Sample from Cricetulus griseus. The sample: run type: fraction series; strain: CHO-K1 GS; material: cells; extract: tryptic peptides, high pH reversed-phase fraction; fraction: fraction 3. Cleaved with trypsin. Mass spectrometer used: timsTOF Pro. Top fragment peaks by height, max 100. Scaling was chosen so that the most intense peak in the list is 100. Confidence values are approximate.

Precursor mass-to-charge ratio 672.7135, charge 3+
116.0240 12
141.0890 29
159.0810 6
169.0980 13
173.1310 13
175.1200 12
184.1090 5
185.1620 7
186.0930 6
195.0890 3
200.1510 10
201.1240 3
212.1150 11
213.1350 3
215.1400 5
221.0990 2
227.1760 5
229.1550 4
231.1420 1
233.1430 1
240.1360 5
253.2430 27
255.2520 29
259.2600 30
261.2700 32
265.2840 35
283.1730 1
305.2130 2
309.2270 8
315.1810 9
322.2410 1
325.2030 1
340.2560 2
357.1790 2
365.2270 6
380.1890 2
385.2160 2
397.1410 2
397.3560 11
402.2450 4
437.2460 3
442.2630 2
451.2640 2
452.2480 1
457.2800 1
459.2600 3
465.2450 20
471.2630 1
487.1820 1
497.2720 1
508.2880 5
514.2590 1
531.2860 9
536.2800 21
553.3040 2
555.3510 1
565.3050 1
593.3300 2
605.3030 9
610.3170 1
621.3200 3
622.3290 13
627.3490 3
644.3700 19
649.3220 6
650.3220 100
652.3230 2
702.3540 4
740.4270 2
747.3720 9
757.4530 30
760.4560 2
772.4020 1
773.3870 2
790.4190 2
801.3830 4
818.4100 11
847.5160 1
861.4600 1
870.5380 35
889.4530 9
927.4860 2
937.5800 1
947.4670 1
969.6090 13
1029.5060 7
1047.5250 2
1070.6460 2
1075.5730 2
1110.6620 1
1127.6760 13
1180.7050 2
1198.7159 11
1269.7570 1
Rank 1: (tmtpro)-C(cam)ANPAAGTVILLENLR
Probability correct: 99%
Not ruled out: -
Mods: a TMTpro tag on the N-terminus and carbamidomethylation on C1
Molecular formula: C81[13C]7H151N23[15N]2O26S
Explained intensity: 52%
Precursor neutral mass: 2015.119 Da
Peptide ends: one end was not made by the enzyme
Interpreted peaks: 169.0980 -> internal PA; 175.1200 -> y1; 201.1240 -> internal TV; 227.1760 -> internal IL; 240.1360 -> internal PAA; 305.2130 -> intact tag; 340.2560 -> internal ILL; 357.1790 -> internal LEN; 385.2160 -> y3-NH3; 402.2450 -> y3; 437.2460 -> a1; 465.2450 -> b1; 497.2720 -> internal PAAGTV; 508.2880 -> a2; 514.2590 -> y4-NH3; 531.2860 -> y4; 536.2800 -> b2; 622.3290 -> a3; 627.3490 -> y5-NH3; 644.3700 -> y5; 650.3220 -> b3; 740.4270 -> y6-NH3; 747.3720 -> b4; 757.4530 -> y6; 790.4190 -> a5; 801.3830 -> b5-NH3; 818.4100 -> b5; 861.4600 -> a6; 870.5380 -> y7; 889.4530 -> b6; 969.6090 -> y8; 1029.5060 -> b8-H2O; 1047.5250 -> b8; 1070.6460 -> y9; 1110.6620 -> y10-NH3; 1127.6760 -> y10; 1180.7050 -> y11-H2O; 1198.7159 -> y11; 1269.7570 -> y12